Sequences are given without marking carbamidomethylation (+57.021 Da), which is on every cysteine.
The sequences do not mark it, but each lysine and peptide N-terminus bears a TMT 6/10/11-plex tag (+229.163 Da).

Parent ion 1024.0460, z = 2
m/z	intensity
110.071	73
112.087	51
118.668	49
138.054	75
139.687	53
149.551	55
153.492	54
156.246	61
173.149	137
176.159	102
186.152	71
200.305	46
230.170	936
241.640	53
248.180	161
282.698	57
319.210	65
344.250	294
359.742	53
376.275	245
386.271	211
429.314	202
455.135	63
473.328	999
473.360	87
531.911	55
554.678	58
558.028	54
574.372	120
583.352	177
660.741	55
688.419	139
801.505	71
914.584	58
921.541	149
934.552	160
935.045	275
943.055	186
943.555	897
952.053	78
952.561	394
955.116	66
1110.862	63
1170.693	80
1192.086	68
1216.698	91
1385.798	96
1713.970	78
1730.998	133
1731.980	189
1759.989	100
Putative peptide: RQS[+79.9663]M[+15.9949]AFSILNTPK [65%] or RQSM[+15.9949]AFS[+79.9663]ILNTPK [30%]
Localization is not certain.
Labelled peaks (top candidate):
mz,ion
376.275,y1
473.328,y2
574.372,y3
688.419,y4
801.505,y5
914.584,y6
386.271,b1
583.352,b3-H3PO4
112.087,imm R-NH3
230.170,cleaved tag

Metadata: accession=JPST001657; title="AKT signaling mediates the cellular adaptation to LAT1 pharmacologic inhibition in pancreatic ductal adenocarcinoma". This one is from Homo sapiens. The protease here was trypsin. Measurements were performed with Q Exactive as the instrument.